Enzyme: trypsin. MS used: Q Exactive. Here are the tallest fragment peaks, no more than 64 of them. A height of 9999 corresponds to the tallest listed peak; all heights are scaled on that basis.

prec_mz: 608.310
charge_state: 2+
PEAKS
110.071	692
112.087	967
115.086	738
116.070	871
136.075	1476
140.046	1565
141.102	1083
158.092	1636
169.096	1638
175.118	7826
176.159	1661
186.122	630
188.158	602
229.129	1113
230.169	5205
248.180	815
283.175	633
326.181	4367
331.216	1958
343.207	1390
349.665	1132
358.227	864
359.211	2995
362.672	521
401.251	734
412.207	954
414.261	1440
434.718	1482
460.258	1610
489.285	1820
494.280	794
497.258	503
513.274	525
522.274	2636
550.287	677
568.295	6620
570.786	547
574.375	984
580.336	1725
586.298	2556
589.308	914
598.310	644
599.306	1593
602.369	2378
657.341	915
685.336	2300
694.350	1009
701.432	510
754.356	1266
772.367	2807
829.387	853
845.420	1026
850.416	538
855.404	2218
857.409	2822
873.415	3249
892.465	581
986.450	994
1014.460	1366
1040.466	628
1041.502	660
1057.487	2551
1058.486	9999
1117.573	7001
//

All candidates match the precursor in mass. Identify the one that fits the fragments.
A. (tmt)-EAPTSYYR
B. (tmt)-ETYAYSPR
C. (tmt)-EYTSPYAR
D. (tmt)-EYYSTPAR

Candidate D, (tmt)-EYYSTPAR. Count of matched b and y ions: 4 for A, 7 for B, 6 for C and 10 for D.

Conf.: secure
Matched peaks: 112.087 = imm. R-NH3 | 136.075 = imm. Y | 158.092 = y1-NH3 | 175.118 = y1 | 229.129 = y2-NH3 | 230.169 = tag ion | 326.181 = y3-NH3 | 331.216 = a1 | 343.207 = y3 | 359.211 = b1 | 494.280 = a2 | 513.274 = y5-H2O | 522.274 = b2 | 599.306 = precursor-H2O++ | 657.341 = a3 | 685.336 = b3 | 694.350 = y6 | 754.356 = b4-H2O | 772.367 = b4 | 845.420 = a5 | 855.404 = b5-H2O | 857.409 = y7 | 873.415 = b5 | 1041.502 = b7